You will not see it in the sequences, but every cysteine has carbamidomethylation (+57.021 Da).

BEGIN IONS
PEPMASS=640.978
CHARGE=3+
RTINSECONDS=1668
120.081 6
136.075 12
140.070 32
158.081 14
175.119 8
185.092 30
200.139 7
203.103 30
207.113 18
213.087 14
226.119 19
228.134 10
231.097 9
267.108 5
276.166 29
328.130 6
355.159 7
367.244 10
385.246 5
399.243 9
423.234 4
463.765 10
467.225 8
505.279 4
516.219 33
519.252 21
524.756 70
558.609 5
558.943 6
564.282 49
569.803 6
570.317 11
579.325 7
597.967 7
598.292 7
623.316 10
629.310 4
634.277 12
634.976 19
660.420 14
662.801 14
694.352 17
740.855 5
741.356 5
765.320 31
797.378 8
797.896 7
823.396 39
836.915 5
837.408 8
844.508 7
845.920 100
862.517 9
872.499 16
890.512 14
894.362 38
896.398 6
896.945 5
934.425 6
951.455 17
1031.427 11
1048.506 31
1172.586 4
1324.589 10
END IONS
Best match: ETPLRPPVHEMDNETR (confidence 0.99)
Modified residues: none
Elemental formula: C80H129N25O28S
Calculated monoisotopic mass: 1919.9160 Da
Explained intensity: 58%
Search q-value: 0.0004
Source protein: GTP cyclohydrolase 1 (folE, P0A6T7)
Protein's organism: Escherichia coli
Cleavage: one end was not made by the enzyme
Residues the ladder does not order: P3-L4, P6-V8, N13-E14
Matched peaks: 175.12: y1; 203.10: a2; 213.09: b2-H2O; 231.10: b2; 267.11: int HE; 276.17: y2; 367.24: int PLR; 505.28: b9-H2O^2; 516.22: y8^2; 519.25: y4; 564.28: y14^3; 569.80: b10-H2O^2; 579.33: b5-H2O; 597.97: y15^3; 634.28: y5; 634.98: precursor-H2O^3; 660.42: int PLRPPV; 662.80: y11^2; 740.86: y12^2; 741.36: y12^2 13C; 765.32: y6; 823.40: b14^2; 836.92: y14-H2O^2; 837.41: y14-NH3^2; 845.92: y14^2; 862.52: a8; 872.50: b8-H2O; 890.51: b8; 894.36: y7; 1031.43: y8; 1324.59: y11

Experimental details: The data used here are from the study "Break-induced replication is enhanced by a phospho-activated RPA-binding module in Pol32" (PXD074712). Species listed for the study: Escherichia coli and Saccharomyces cerevisiae. Experimental condition: material: recombinant Trx-Pol32 RBM (aa 248-264) fusion protein expressed in E. coli; treatment: in vitro kinase reaction with TAP-tagged Cdc7. Cleaved with trypsin. Fragmentation was carried out by HCD, with Orbitrap Exploris 480 as the instrument.